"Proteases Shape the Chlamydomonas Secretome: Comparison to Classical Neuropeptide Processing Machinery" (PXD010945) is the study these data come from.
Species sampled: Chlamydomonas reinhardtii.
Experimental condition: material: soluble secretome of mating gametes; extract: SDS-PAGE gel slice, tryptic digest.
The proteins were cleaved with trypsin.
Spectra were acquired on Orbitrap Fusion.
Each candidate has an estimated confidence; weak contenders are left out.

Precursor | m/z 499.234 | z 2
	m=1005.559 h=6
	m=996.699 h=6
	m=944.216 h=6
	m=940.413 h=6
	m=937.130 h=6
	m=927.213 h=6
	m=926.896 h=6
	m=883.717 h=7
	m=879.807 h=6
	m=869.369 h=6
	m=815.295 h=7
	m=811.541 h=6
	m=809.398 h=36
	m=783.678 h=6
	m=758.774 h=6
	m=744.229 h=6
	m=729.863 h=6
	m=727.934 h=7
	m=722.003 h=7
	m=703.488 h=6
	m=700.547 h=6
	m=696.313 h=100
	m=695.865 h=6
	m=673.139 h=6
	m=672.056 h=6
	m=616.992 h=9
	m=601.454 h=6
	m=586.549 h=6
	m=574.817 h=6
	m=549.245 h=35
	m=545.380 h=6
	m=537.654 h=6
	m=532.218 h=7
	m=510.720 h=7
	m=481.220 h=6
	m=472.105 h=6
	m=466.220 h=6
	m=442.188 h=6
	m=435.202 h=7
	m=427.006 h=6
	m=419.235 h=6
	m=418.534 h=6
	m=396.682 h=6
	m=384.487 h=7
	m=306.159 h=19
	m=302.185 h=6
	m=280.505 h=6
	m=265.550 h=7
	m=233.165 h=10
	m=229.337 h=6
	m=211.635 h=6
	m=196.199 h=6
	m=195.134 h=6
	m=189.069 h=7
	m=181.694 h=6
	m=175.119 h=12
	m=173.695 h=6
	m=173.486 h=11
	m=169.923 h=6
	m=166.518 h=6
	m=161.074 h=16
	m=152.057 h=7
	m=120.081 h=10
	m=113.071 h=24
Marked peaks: 175.119 y1, 306.159 y2, 435.202 y3, 549.245 y4, 696.313 y5, 809.398 y6, 189.069 b2, 532.218 y4-NH3, 161.074 a2, 120.081 immonium F
Putative IDs:
* GMIFNEMR: very high
Modified residues: none | Formula: C42H68N12O12S2 | Intensity explained: 41% | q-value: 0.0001 | Precursor neutral mass: 996.453 Da | Order not shown by the fragments: G1-M2